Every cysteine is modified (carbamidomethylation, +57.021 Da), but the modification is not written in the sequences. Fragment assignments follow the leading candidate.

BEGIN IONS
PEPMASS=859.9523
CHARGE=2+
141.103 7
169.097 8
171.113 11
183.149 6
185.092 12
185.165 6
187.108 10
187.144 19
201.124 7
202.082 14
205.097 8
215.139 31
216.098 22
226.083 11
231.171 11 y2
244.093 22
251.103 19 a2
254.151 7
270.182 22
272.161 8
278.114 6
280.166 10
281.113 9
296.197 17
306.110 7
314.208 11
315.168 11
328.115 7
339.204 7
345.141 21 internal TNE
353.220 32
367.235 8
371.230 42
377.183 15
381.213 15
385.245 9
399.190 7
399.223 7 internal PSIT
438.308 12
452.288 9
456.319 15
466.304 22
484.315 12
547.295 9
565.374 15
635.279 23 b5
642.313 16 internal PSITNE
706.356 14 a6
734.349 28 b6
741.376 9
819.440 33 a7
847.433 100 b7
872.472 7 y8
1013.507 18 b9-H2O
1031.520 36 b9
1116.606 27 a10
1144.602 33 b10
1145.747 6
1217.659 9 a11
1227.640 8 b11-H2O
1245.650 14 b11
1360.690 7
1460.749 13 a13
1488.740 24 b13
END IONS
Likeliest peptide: DYAERVLPSITNEVL, confident, 99%
Modified residues: none; Molecular formula: C76H123N19O26; Calculated mass: 1717.8887 Da; Precursor error: +0.8 ppm; Explained intensity: 45%; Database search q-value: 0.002; Taxon: Caenorhabditis elegans; Neutral mass: 1717.890 Da; Residues whose order the peaks leave open: D1-R5, P8-S9, N12-E13, V14-L15

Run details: Sample: Caenorhabditis elegans. Sample details: strain: syp-4::ha(ie29); gfp::cosa-1(meIs8); genotype: HA-tagged SYP-4, GFP-tagged COSA-1; material: meiotic nuclei from germline; time: young adult (48 hours after L1); medium: peptone-enriched nematode growth medium with E. coli OP50; treatment: bait: anti-HA antibody (SYP-4::HA); extract: anti-HA immunoprecipitation, in-gel digestion. Protease used: chymotrypsin.